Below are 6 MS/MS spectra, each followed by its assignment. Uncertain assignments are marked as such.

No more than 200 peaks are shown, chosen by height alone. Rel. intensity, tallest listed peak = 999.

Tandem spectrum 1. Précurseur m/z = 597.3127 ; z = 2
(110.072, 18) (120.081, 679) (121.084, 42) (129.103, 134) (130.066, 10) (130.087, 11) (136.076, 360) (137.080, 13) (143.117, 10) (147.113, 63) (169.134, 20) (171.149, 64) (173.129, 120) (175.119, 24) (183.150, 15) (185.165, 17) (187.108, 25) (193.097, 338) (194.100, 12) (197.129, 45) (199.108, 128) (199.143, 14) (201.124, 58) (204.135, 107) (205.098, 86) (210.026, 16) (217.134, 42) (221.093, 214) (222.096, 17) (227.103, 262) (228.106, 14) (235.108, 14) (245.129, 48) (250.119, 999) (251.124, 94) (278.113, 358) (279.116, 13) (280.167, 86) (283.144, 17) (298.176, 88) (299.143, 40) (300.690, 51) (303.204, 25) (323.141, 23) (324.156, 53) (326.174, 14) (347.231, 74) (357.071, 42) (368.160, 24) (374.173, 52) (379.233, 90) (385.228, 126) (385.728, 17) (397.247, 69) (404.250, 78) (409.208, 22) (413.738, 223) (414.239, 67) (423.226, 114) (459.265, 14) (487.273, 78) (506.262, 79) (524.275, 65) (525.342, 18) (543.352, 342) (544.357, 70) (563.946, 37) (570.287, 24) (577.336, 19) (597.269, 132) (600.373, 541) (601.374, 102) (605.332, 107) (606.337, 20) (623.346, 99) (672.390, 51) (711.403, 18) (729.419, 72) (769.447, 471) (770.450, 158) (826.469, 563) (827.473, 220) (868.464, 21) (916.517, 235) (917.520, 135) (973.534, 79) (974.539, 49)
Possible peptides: not identified

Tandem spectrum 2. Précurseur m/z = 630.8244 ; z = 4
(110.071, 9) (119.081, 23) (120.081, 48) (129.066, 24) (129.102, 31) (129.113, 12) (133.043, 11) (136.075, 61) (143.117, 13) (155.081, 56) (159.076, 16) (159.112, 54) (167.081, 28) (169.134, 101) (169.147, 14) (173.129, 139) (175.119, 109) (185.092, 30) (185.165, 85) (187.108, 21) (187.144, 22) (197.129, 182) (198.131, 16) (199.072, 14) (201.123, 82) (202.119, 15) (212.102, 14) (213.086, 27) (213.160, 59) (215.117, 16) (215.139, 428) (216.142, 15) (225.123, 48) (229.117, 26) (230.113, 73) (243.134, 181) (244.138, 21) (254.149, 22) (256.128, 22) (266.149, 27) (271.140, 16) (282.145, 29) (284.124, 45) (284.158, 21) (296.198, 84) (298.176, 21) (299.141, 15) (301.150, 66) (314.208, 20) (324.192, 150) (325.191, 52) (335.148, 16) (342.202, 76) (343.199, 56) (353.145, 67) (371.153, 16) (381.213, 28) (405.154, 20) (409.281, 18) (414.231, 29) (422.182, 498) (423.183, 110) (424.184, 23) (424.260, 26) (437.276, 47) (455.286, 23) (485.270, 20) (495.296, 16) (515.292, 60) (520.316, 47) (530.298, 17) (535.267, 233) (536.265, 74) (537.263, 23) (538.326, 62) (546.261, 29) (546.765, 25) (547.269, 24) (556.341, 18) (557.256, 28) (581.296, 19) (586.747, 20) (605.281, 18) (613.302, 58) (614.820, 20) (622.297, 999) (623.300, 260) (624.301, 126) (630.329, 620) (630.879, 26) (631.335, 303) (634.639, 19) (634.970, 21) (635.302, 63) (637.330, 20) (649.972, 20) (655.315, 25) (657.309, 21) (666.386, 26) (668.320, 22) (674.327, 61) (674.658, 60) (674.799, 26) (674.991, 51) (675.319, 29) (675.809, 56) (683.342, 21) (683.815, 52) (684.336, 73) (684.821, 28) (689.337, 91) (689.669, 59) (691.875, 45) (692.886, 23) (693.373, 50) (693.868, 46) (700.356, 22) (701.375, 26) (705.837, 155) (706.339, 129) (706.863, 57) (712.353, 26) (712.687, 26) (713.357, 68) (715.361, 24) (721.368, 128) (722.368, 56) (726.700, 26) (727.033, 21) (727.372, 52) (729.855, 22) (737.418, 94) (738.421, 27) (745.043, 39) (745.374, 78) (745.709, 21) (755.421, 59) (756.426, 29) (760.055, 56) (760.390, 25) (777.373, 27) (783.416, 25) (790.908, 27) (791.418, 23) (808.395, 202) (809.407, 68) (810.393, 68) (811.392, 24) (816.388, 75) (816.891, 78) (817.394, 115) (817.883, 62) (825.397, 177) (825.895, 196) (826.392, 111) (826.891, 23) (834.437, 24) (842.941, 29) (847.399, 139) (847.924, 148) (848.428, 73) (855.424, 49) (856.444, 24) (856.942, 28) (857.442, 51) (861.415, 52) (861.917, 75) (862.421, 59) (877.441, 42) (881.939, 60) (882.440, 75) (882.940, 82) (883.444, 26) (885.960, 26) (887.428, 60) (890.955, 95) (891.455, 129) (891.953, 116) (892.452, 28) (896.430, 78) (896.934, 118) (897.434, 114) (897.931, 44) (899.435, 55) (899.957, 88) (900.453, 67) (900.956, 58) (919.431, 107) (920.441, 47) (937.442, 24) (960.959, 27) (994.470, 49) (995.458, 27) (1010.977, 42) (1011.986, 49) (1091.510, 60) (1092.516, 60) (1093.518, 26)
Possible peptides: {"DIVMTQTAPSALVTPGESVSISC(cam)R with an M+1 precursor": 0.85}
Matched peaks: 129.113 imm. R, 133.043 imm. C(cam), 175.119 y1, 201.123 a2, 229.117 b2, 256.128 int(APS), 284.124 int(PGE), 296.198 int(LVT-H2O), 298.176 int(VTP), 301.150 int(QTA), 314.208 int(LVT), 335.148 y2, 371.153 int(PGES), 405.154 y3-NH3, 422.182 y3, 423.183 y3 M+1, 424.184 y3 M+2, 535.267 y4, 536.265 y4 M+1, 546.261 y10^2, 546.765 y10^2 M+1, 547.269 y10^2 M+2, 557.256 int(PGESVS), 622.297 y5, 623.300 y5 M+1, 624.301 y5 M+2, 721.368 y6, 722.368 y6 M+1, 808.395 y7, 919.431 y8-H2O, 920.441 y8-H2O M+1, 937.442 y8, 994.470 y9, 1091.510 y10, 1092.516 y10 M+1, 1093.518 y10 M+2

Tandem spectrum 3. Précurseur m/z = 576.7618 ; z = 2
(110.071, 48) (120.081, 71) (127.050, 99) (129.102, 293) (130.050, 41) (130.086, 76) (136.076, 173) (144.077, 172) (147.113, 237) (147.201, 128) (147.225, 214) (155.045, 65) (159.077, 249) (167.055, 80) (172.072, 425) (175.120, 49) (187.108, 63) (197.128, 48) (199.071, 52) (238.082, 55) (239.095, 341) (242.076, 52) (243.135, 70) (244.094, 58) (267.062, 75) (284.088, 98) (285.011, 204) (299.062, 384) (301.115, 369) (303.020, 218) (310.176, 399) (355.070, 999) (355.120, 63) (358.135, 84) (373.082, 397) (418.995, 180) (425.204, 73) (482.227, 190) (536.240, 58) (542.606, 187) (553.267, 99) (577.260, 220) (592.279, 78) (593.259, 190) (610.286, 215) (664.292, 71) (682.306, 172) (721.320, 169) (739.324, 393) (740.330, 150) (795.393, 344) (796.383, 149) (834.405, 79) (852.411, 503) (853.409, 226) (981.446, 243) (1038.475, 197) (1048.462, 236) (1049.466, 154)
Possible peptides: {"NGELEQD(cam)YK": 0.70}
Matched peaks: 129.102 y1-H2O, 130.086 y1-NH3, 136.076 imm. Y, 144.077 a2, 147.113 y1, 155.045 b2-NH3, 172.072 b2, 243.135 int(EL), 284.088 b3-NH3, 301.115 b3, 310.176 y2, 482.227 y3, 592.279 y4-H2O, 593.259 y4-NH3, 610.286 y4, 721.320 y5-H2O, 739.324 y5, 740.330 y5 M+1, 834.405 y6-H2O, 852.411 y6, 853.409 y6 M+1, 981.446 y7, 1038.475 y8

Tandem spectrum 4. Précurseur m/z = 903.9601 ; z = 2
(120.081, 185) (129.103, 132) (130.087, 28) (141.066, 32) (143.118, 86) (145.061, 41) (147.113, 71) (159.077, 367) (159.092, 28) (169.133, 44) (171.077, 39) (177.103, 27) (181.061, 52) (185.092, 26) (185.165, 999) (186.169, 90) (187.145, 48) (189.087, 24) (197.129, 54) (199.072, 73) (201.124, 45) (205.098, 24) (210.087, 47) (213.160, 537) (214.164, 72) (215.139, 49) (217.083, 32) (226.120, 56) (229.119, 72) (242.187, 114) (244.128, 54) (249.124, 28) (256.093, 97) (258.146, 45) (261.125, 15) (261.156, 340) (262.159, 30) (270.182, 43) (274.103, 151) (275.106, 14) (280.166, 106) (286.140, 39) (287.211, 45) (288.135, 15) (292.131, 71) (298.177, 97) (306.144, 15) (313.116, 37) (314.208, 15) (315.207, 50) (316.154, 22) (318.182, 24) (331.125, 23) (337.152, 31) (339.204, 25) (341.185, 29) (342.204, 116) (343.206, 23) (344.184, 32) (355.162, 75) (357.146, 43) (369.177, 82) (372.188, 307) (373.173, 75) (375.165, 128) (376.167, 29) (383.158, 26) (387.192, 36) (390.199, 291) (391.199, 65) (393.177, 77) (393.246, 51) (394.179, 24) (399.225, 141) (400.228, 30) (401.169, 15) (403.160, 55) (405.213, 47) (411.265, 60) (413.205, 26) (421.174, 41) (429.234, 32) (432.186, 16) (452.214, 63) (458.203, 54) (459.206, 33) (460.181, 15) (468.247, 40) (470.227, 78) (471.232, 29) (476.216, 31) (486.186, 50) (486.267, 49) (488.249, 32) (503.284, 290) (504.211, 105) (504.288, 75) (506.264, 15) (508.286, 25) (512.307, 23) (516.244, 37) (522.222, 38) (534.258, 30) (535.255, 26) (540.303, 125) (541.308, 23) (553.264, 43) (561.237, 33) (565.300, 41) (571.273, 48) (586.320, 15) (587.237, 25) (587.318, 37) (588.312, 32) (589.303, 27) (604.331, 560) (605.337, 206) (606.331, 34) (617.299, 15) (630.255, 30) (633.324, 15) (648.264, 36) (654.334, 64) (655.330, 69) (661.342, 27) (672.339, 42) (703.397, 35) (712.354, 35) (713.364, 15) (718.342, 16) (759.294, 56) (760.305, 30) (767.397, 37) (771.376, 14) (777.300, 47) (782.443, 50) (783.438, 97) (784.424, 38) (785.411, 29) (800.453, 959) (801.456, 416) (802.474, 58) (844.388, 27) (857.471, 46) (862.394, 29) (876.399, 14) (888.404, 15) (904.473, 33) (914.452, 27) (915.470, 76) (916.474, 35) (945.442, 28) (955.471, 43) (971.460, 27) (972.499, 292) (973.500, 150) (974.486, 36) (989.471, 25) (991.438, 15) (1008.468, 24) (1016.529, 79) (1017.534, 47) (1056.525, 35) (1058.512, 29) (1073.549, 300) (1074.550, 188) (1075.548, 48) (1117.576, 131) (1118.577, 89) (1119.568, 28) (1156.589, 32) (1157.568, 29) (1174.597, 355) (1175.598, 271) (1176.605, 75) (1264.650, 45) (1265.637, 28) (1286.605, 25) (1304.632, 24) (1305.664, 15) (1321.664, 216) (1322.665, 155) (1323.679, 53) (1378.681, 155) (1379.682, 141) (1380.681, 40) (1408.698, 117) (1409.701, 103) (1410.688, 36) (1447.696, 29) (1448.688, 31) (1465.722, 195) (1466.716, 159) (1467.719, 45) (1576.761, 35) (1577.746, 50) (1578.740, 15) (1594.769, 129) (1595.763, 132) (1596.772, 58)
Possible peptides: {"LVESGFTTD(cam)PVTIENK": 0.75}
Matched peaks: 120.081 imm. F, 129.103 y1-H2O, 130.087 y1-NH3, 145.061 int(SG), 147.113 y1, 169.133 int(PV-CO), 177.103 int(GF-CO), 185.165 a2, 186.169 a2 M+1, 187.145 int(TI-CO), 189.087 int(ES-CO), 197.129 int(PV), 199.072 int(ES-H2O), 201.124 int(VT), 205.098 int(GF), 213.160 b2, 214.164 b2 M+1, 215.139 int(TI), 217.083 int(ES), 229.119 int(VE), 244.128 y2-NH3, 249.124 int(FT), 256.093 int(TD(cam)-H2O), 261.156 y2, 262.159 y2 M+1, 274.103 int(TD(cam)), 275.106 int(TD(cam)) M+1, 280.166 int(PVT-H2O), 288.135 int(GFT-H2O), 292.131 int(SGF), 298.177 int(PVT), 306.144 int(GFT), 314.208 a3, 342.204 b3, 343.206 b3 M+1, 344.184 int(TIE), 369.177 int(D(cam)PV), 372.188 y3-H2O, 373.173 y3-NH3, 390.199 y3, 391.199 y3 M+1, 393.177 int(SGFT), 394.179 int(SGFT) M+1, 421.174 int(ESGF), 429.234 b4, 468.247 b5-H2O, 470.227 int(TD(cam)PV), 471.232 int(TD(cam)PV) M+1, 503.284 y4, 504.288 y4 M+1, 522.222 int(FTTD(cam)), 540.303 int(PVTIE), 541.308 int(PVTIE) M+1, 586.320 y5-H2O, 604.331 y5, 605.337 y5 M+1, 633.324 b6, 661.342 y11^2, 703.397 y6, 782.443 y7-H2O, 800.453 y7, 801.456 y7 M+1, 955.471 y8-NH3, 972.499 y8, 973.500 y8 M+1, 1056.525 y9-NH3, 1073.549 y9, 1074.550 y9 M+1, 1075.548 y9 M+2, 1156.589 y10-H2O, 1157.568 y10-NH3, 1174.597 y10, 1175.598 y10 M+1, 1176.605 y10 M+2, 1304.632 b12, 1321.664 y11, 1322.665 y11 M+1, 1323.679 y11 M+2, 1378.681 y12, 1379.682 y12 M+1, 1380.681 y12 M+2, 1448.688 y13-NH3, 1465.722 y13, 1466.716 y13 M+1, 1467.719 y13 M+2, 1576.761 y14-H2O, 1577.746 y14-NH3, 1578.740 y14-NH3 M+1, 1594.769 y14, 1595.763 y14 M+1, 1596.772 y14 M+2

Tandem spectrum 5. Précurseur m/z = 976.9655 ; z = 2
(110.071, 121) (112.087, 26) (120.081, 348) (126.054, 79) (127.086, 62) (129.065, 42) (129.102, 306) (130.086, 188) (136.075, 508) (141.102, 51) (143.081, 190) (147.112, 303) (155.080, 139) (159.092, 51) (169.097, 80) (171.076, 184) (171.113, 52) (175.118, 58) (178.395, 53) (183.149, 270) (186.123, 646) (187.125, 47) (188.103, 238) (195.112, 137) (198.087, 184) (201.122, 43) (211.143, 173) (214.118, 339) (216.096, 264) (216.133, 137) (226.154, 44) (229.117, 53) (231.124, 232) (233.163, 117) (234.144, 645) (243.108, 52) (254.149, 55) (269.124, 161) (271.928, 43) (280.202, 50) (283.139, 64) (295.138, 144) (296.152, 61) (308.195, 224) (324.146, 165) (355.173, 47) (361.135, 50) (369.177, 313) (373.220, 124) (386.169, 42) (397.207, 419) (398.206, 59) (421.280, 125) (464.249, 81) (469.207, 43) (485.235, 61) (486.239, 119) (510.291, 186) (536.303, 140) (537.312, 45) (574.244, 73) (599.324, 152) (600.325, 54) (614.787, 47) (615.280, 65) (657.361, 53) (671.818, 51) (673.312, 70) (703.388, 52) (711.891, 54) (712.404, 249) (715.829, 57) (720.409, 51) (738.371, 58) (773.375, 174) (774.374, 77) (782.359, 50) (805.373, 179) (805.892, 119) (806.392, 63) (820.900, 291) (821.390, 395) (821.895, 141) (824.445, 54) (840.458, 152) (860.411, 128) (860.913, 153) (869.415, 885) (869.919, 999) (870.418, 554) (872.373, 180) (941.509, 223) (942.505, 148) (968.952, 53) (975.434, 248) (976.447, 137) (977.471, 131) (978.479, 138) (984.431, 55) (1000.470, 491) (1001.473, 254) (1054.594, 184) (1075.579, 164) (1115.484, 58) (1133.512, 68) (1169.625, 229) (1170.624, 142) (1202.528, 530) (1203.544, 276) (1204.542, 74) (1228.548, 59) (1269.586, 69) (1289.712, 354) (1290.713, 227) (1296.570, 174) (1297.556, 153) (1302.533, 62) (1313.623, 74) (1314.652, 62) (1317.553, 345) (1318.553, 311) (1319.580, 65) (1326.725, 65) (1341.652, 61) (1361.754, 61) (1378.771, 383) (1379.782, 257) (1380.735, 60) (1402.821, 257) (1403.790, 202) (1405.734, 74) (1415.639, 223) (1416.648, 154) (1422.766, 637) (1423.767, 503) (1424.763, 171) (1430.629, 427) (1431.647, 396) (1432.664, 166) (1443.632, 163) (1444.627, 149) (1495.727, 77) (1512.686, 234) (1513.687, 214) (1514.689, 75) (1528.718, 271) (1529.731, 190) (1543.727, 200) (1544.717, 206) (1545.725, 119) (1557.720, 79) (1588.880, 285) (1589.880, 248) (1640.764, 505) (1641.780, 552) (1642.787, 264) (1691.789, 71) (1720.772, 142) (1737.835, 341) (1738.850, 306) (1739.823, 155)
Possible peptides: {"NTPPILDSDGTYFLYSK with a sodium ion in place of a proton (+21.982 Da); the site is not settled": 0.90}
Matched peaks: 120.081 imm. F, 129.102 y1-H2O, 130.086 y1-NH3, 136.075 imm. Y, 147.112 y1, 183.149 int(PI-CO), 188.103 a2, 195.112 int(PP), 198.087 b2-H2O, 201.122 int(LD-CO), 211.143 int(PI), 216.096 b2, 216.133 y2-H2O, 229.117 int(LD), 234.144 y2, 295.138 b3-H2O, 308.195 int(PPI), 397.207 y3, 421.280 int(PPIL), 469.207 int(GTYF), 510.291 y4, 536.303 int(PPILD), 657.361 y5, 715.829 y12^2, 820.900 y14^2, 821.390 b8-NH3, 860.411 y15-H2O^2, 860.913 y15-NH3^2, 869.415 y15^2, 869.919 y15^2 M+1, 870.418 y15^2 M+2, 1115.484 y9, 1133.512 b11, 1202.528 y10, 1296.570 b12, 1317.553 y11, 1318.553 y11 M+1, 1415.639 a13, 1416.648 a13 M+1, 1430.629 y12, 1443.632 b13, 1444.627 b13 M+1, 1543.727 y13, 1544.717 y13 M+1, 1545.725 y13 M+2, 1640.764 y14, 1641.780 y14 M+1, 1642.787 y14 M+2, 1720.772 y15-NH3, 1737.835 y15, 1738.850 y15 M+1

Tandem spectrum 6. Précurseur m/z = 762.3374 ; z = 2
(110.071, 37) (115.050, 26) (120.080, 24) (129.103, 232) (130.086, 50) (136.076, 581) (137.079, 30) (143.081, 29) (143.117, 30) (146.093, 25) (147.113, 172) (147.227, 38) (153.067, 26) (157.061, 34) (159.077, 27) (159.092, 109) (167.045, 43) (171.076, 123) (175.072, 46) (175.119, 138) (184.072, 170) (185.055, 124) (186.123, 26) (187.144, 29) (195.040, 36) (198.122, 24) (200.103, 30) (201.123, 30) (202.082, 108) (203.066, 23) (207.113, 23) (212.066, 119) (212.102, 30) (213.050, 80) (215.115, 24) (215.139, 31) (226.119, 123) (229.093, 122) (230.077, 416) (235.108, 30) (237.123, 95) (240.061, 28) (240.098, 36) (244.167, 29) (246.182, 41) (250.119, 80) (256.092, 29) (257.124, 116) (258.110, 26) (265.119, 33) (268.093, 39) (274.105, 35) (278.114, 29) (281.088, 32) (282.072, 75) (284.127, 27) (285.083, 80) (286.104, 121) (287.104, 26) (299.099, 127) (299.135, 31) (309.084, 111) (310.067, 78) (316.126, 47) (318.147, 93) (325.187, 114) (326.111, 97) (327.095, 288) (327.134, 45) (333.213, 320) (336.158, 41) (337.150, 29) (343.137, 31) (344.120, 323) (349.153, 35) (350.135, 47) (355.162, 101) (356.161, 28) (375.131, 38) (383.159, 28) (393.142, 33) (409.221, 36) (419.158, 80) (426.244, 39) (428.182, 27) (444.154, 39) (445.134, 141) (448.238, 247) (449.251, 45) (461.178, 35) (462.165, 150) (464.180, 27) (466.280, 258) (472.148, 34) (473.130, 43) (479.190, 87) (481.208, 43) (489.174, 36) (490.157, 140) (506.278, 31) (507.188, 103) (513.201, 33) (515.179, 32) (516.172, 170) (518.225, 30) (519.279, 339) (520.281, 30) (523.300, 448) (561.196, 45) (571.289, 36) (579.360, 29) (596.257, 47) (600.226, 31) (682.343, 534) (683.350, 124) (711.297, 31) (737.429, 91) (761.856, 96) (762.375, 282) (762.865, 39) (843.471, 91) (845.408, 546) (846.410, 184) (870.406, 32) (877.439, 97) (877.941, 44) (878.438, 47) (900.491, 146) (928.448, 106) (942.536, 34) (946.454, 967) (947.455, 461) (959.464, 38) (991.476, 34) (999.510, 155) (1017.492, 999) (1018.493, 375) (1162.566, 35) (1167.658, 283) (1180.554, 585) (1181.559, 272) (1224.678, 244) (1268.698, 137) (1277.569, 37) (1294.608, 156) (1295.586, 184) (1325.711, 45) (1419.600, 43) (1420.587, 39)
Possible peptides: {"S(fo)NNYATYYADSVK": 0.55}
Matched peaks: 129.103 y1-H2O, 130.086 y1-NH3, 136.076 imm. Y, 137.079 imm. Y M+1, 147.113 y1, 175.072 int(DS-CO), 185.055 int(DS-H2O), 202.082 a2, 203.066 int(DS), 207.113 int(YA-CO), 212.066 b2-H2O, 213.050 b2-NH3, 229.093 int(NN), 230.077 b2, 235.108 int(YA), 237.123 int(TY-CO), 246.182 y2, 250.119 int(NY-CO), 256.092 int(ADS-H2O), 265.119 int(TY), 274.105 int(ADS), 278.114 int(NY), 316.126 a3, 318.147 int(YAT-H2O), 326.111 b3-H2O, 327.095 b3-NH3, 327.134 int(YY), 333.213 y3, 336.158 int(YAT), 344.120 b3, 349.153 int(NYA), 350.135 int(YAD), 428.182 int(TYY), 448.238 y4, 479.190 a4, 489.174 b4-H2O, 490.157 b4-NH3, 507.188 b4, 513.201 int(YYAD), 519.279 y5, 520.281 y5 M+1, 561.196 b5-NH3, 682.343 y6, 683.350 y6 M+1, 845.408 y7, 846.410 y7 M+1, 928.448 y8-H2O, 946.454 y8, 947.455 y8 M+1, 1017.492 y9, 1018.493 y9 M+1, 1180.554 y10, 1181.559 y10 M+1, 1277.569 y11-NH3, 1294.608 y11

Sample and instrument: The digestion used trypsin. Spectra were recorded on Orbitrap Fusion Lumos using HCD fragmentation.